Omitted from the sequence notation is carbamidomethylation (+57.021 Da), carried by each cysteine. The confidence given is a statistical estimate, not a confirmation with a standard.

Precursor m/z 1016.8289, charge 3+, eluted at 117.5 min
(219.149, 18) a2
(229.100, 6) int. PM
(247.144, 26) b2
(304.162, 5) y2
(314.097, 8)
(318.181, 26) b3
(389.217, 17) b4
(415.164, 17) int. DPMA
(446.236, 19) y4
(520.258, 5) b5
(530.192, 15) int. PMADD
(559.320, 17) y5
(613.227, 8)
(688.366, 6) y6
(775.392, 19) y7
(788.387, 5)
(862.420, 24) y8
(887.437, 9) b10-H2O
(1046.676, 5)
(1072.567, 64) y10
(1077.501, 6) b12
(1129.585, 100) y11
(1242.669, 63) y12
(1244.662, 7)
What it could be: {"FVAAMGGATVGDPMADDTVIGPLSSELAAER": "90%"}
Modifications: none | Elemental formula: C130H210N34O46S2 | Theoretical neutral mass: 3047.4580 Da | Error: +2.3 ppm | Intensity explained: 93% | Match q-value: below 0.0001 | Observed mass: 3047.465 Da

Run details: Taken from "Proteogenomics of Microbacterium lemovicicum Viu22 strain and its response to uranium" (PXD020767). The material is from Microbacterium sp. LEw-1055. The sample: strain: Viu22. Proteolysis was carried out with trypsin. The mass spectrometer was Q Exactive HF.